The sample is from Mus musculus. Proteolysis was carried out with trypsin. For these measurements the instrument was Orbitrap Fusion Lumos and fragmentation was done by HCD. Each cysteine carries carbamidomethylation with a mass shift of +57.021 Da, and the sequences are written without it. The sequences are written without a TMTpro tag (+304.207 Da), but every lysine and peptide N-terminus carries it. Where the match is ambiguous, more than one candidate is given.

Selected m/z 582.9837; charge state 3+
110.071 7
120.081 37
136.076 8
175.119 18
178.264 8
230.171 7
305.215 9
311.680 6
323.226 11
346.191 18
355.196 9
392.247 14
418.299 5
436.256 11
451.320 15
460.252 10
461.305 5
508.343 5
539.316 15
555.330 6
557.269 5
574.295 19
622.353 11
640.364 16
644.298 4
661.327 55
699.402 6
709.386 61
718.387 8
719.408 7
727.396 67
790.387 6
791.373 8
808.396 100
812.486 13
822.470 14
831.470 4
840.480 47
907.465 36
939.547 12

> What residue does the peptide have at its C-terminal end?
It is arginine (R).

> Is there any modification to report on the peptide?
No modifications to list.

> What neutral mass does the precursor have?
Result 1745.929 Da; calc: (m/z − 1.00728) × 3.

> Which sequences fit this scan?
1. SFTSLVFSNGVER, probability 0.99

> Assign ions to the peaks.
808.396 (y7); 727.396 (b4); 709.386 (b4-H2O); 661.327 (y6); 840.480 (b5); 120.081 (F immonium); 907.465 (y8); 574.295 (y5); 175.119 (y1); 640.364 (b3); 539.316 (b2); 822.470 (b5-H2O); 392.247 (b1); 812.486 (a5); 939.547 (b6); 622.353 (b3-H2O); 460.252 (y4); 305.215 (whole tag); 791.373 (y7-NH3); 790.387 (y7-H2O); 699.402 (a4); 557.269 (y5-NH3); 644.298 (y6-NH3)

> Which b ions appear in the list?
b1, b2, b3, b4, b5 and b6.

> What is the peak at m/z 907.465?
You are looking at y8 at m/z 907.465, which corresponds to the last 8 residues (VFSNGVER), charge 1+.

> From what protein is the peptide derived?
Titin (Ttn, A2ASS6), residues 32870 to 32882.

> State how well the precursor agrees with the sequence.
Theoretical m/z = 582.9830, thus error = +1.1 ppm.